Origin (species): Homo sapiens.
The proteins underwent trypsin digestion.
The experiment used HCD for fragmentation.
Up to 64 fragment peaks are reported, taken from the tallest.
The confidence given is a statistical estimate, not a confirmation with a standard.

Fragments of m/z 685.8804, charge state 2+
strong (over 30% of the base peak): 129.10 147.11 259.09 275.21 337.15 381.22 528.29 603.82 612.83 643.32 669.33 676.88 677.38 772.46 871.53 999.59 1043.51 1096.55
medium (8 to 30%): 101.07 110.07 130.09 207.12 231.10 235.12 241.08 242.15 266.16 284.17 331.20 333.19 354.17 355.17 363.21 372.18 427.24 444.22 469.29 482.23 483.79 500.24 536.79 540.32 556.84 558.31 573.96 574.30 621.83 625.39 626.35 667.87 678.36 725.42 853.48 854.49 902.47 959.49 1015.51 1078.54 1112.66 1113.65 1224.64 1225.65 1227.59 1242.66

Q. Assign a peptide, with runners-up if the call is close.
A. EELQVFRGHKK (99%)

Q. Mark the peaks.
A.
147.11: y1
275.21: y2
469.29: y4
625.39: y5
772.46: y6
871.53: y7
999.59: y8
1112.66: y9
556.84: y9++
259.09: b2
372.18: b3
500.24: b4
902.47: b7
959.49: b8
1096.55: b9
1224.64: b10
612.83: b10++
129.10: y1-H2O
130.09: y1-NH3
854.49: y7-NH3
241.08: b2-H2O
354.17: b3-H2O
482.23: b4-H2O
1078.54: b9-H2O
603.82: b10-H2O++
231.10: a2
676.88: precursor-H2O++
242.15: int. LQ
266.16: int. HK
101.07: imm Q
110.07: imm H
677.38: precursor-H2O++ M+1
1225.65: b10 M+1